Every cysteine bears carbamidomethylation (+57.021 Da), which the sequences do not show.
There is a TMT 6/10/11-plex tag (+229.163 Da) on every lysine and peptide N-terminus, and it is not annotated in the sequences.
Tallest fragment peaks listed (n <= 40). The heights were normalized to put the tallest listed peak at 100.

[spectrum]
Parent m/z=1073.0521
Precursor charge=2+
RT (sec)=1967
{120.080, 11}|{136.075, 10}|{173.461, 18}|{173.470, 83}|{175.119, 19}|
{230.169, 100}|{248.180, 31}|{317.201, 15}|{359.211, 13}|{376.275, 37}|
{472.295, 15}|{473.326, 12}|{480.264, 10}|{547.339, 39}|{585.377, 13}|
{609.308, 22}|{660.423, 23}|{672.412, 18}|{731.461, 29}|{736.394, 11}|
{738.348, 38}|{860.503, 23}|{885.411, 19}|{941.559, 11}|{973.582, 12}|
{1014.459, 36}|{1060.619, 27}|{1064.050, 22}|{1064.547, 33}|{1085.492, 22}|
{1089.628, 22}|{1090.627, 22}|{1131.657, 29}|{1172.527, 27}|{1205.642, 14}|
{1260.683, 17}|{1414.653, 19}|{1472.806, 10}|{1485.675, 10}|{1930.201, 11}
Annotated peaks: y1 +K 376.275, y3 +GN 547.339, y4 +L 660.423, y5 +A 731.461, y6 +E 860.503, y7 +I 973.582, y8 +S 1060.619, y9 +A 1131.657, y10 +E 1260.683, b1 +S 317.201, b2 +Y 480.264, b3 +E 609.308, b4 +E 738.348, b5 +F 885.411, b6 +E 1014.459, b7 +A 1085.492, b8 +S 1172.527, b10 +IE 1414.653, b11 +A 1485.675, precursor-H2O 2+ 1064.050, precursor-NH3 2+ 1064.547, imm(F) 120.080, imm(Y) 136.075, tag ion 230.169
Best candidate: SYEEFEASIEALGNK - very strong
Modifications: only the fixed ones; Formula: C90[13C]8H151N19[15N]2O32; Calculated mass: 2144.1043 Da; Bond coverage: 13 of 14; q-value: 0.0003; Neutral mass: 2144.090 Da; Order not fixed by the main ion series: G13-N14

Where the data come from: Sample origin: Thermochaetoides thermophila. The sample: strain: CGMCC 3.17990; material: mycelium; medium: CCM medium; time: 3 days growth; temperature: 30, 50 and 55 °C mixed in one TMT set; fraction: 13. Digestion protease: trypsin. Mass spectrometer: Q Exactive Plus. Fragmentation method: HCD.